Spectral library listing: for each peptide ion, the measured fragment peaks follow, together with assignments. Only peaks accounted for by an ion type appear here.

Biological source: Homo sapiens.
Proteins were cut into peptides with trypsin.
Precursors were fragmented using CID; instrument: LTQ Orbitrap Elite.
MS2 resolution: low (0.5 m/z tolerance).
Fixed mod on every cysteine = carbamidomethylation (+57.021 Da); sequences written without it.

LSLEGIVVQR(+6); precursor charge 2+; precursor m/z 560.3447
181.19 82 [y(1)+]
296.12 158 [b(3)-H2O+]
309.16 188 [y(2)+]
408.27 461 [y(3)+]
409.27 67 [y(3)+ iso1]
443.14 272 [b(4)+]
444.22 97 [b(4)+ iso1]
460.38 438 [y(8)++]
482.28 207 [b(5)-H2O+]
500.30 136 [b(5)+]
507.39 999 [y(4)+]
508.39 289 [y(4)+ iso1]
551.11 693 [precursor-H2O++]
595.41 198 [b(6)-H2O+]
613.38 212 [b(6)+]
620.51 264 [y(5)+]
677.53 914 [y(6)+]
678.48 457 [y(6)+ iso1]
712.49 147 [b(7)+]
713.58 64 [b(7)+ iso1]
806.60 473 [y(7)+]
807.77 197 [y(7)+ iso1]
811.60 88 [b(8)+]
919.71 213 [y(8)+]
920.68 84 [y(8)+ iso1]
939.58 94 [b(9)+]
Probability correct: 0.99